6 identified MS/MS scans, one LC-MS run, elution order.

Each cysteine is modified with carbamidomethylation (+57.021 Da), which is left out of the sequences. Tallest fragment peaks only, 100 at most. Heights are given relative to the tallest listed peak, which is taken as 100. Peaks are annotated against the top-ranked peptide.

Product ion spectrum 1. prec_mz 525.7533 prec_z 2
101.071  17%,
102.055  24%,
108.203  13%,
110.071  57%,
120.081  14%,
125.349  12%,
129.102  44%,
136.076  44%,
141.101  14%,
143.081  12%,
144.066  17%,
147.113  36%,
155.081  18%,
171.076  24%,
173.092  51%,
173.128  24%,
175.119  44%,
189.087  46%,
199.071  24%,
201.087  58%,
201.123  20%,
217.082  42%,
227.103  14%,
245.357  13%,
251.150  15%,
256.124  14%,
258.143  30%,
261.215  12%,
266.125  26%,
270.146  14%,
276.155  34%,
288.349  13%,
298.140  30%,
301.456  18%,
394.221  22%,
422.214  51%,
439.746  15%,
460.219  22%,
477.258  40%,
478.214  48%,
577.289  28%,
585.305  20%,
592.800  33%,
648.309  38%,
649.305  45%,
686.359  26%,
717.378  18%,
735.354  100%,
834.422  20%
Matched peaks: 147.113 y(1) +K, 276.155 y(2) +E, 478.214 y(4) +SD, 577.289 y(5) +V, 735.354 y(7) +SA, 834.422 y(8) +V, 217.082 b(2) +DT, 129.102 y(1)-18, 258.143 y(2)-18, 199.071 b(2)-18, 298.140 b(3)-18, 189.087 a(2), 102.055 Imm-E
Best hit: DTVSAVSDEK
How sure: firm, 99%
Monoisotopic mass: 1049.4877 Da
Intensity explained: 36%
Cleavages seen: 6 of 9
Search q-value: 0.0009
Measured neutral mass: 1049.492 Da

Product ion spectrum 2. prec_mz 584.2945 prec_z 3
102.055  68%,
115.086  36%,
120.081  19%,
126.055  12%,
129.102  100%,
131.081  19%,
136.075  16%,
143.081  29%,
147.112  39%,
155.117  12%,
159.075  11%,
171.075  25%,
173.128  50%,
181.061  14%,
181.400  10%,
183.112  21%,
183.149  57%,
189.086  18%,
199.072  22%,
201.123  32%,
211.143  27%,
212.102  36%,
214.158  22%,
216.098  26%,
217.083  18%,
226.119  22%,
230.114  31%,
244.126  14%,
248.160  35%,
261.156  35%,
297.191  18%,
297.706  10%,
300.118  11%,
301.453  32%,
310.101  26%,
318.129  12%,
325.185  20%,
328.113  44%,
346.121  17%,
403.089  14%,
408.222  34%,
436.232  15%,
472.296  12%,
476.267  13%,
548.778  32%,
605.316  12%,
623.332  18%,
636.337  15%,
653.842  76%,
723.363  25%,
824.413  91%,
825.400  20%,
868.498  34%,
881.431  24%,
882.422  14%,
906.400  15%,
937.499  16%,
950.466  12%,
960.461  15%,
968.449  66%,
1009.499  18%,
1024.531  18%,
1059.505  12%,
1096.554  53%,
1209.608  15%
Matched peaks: 147.112 y(1) +K, 248.160 y(2) +T, 476.267 y(4) +EV, 623.332 y(5) +F, 881.431 y(7) +EE, 968.449 y(8) +S, 1096.554 y(9) +K, 548.778 y(9)^2, 1209.608 y(10) +L, 605.316 y(10)^2, 653.842 y(11)^2 +P, 217.083 b(2) +ES, 346.121 b(3) +E, 129.102 y(1)-18, 199.072 b(2)-18, 328.113 b(3)-18, 102.055 a(1), 189.086 a(2), 318.129 a(3), 120.081 Imm-F
Best hit: ESEVPLKSEEFEVTK
How sure: firm, 99%
Monoisotopic mass: 1749.8673 Da
Intensity explained: 40%
Cleavages seen: 11 of 14
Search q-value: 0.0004
Measured neutral mass: 1749.862 Da
Apparently also in the isolation window: AASITSEVFNK [z=2] - 143.081 b(2), 230.114 b(3), 261.156 y(2), 408.222 y(3), 723.363 y(6), 824.413 y(7), 937.499 y(8), 1024.531 y(9)

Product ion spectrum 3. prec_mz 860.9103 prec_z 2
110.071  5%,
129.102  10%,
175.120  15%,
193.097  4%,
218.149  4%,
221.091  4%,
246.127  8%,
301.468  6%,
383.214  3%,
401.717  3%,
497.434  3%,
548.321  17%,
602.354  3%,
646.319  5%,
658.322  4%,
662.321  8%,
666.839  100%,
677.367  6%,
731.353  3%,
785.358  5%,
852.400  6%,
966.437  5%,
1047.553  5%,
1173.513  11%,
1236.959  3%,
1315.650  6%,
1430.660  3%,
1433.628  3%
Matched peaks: 175.120 y(1) +R, 548.321 y(4) +PYL, 677.367 y(5) +E, 966.437 y(7) +CE, 666.839 y(10)^2 +PIR, 1173.513 b(9), 1433.628 b(11) +PY, 1315.650 y(10)-17, 658.322 y(10)-17^2, 1430.660 y(11)-17, 246.127 a(2), 852.400 prec-17^2
Best hit: CIDPIRCEEPYLR
How sure: firm, 99%
Monoisotopic mass: 1719.8073 Da
Intensity explained: 71%
Cleavages seen: 6 of 12
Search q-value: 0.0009
Measured neutral mass: 1719.806 Da

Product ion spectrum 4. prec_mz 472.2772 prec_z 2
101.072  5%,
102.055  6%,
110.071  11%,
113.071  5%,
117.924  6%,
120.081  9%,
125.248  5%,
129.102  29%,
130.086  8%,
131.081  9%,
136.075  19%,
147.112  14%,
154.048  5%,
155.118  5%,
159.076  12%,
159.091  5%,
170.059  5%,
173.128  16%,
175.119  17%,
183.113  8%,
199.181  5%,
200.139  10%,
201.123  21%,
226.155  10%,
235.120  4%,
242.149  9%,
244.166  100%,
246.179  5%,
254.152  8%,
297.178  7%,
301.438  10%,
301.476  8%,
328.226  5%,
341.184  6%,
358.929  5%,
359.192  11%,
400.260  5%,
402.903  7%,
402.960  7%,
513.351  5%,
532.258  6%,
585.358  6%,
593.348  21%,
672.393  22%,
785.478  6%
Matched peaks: 147.112 y(1) +K, 244.166 y(2) +P, 672.393 y(6), 785.478 y(7) +L, 159.076 b(2) +AS, 359.192 b(4) +LS, 585.358 b(6) +IL, 129.102 y(1)-18, 130.086 y(1)-17, 226.155 y(2)-18, 254.152 b(3)-18, 341.184 b(4)-18, 131.081 a(2)
Best hit: ASLSILDPK
How sure: firm, 99%
Monoisotopic mass: 942.5386 Da
Intensity explained: 48%
Cleavages seen: 6 of 8
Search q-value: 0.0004
Measured neutral mass: 942.540 Da

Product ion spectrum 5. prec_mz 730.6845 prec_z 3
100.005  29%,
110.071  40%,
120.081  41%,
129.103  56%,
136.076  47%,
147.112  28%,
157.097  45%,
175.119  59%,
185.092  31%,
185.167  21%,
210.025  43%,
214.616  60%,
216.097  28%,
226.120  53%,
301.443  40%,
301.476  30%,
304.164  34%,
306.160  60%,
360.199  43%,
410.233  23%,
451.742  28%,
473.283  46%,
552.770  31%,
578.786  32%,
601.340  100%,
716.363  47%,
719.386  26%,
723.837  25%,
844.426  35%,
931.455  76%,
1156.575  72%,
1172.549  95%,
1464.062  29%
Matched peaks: 175.119 y(1) +R, 360.199 y(3) +GQ, 473.283 y(4) +L, 601.340 y(6) +GA, 716.363 y(7) +D, 844.426 y(8) +Q, 931.455 y(9) +S, 1156.575 y(11) +PQ, 578.786 y(11)^2, 216.097 int(TGG), 120.081 Imm-F
Best hit: TETGGLFGPSSPQSQDGALGQR
How sure: good, 90%
Monoisotopic mass: 2189.0349 Da
Intensity explained: 40%
Cleavages seen: 8 of 21
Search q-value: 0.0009
Measured neutral mass: 2189.032 Da

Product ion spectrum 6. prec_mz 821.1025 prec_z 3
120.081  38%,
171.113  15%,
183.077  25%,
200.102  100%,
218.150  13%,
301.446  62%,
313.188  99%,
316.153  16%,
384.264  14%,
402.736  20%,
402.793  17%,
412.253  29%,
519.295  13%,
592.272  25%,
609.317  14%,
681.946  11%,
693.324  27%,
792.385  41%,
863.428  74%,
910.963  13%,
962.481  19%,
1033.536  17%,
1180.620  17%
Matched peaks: 218.150 y(2) +AK, 592.272 y(5) +DCV, 693.324 y(6) +T, 792.385 y(7) +V, 863.428 y(8) +A, 962.481 y(9) +V, 1033.536 y(10) +A, 1180.620 y(11) +F, 200.102 b(2) +AQ, 313.188 b(3) +L, 412.253 b(4) +V, 183.077 b(2)-17, 171.113 int(AV), 120.081 Imm-F
Best hit: AQLVPLSASVSVEFAVAVTDCVAK
How sure: good, 90%
Monoisotopic mass: 2460.2934 Da
Intensity explained: 75%
Cleavages seen: 11 of 23
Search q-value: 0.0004
Measured neutral mass: 2460.286 Da

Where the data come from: Sample species: Sus scrofa domesticus. Protein digestion was performed with trypsin. Acquired on Q Exactive HF with HCD.